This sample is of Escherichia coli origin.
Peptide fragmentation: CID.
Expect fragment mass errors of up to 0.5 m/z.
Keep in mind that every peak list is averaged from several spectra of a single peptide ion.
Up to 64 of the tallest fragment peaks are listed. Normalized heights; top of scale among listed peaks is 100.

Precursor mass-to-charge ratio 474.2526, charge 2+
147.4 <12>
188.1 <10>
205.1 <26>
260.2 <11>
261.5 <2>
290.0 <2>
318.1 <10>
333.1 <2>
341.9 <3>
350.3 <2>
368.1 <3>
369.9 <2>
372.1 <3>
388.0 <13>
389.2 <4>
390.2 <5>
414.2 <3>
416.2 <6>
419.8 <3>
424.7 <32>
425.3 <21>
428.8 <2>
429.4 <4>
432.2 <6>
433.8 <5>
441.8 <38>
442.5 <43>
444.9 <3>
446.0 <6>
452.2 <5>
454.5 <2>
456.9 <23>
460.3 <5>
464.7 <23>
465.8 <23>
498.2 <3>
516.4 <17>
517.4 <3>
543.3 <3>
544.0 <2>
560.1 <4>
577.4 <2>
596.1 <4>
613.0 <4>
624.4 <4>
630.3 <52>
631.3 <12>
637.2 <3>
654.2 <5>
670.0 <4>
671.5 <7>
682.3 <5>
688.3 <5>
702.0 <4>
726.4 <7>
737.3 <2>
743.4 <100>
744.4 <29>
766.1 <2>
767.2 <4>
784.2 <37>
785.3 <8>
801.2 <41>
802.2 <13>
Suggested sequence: GM(+15.99)LNQQLK
P(correct): 99%
Molecular formula: C39H70N12O13S | Share of listed intensity explained: 38% | From protein: Uncharacterized protein YhhA (yhhA, P0ADX7) | Stretches of unproven order: G1-M2, L7-K8
What each peak is: 260.2: y(2)+ | 516.4: y(4)+ | 630.3: y(5)+ | 743.4: y(6)+ | 205.1: b(2)+ | 318.1: b(3)+ | 432.2: b(4)+ | 688.3: b(6)+ | 726.4: y(6)-NH3+ | 414.2: b(4)-H2O+ | 543.3: b(5)-NH3+ | 517.4: y(4)+ 13C | 631.3: y(5)+ 13C | 744.4: y(6)+ 13C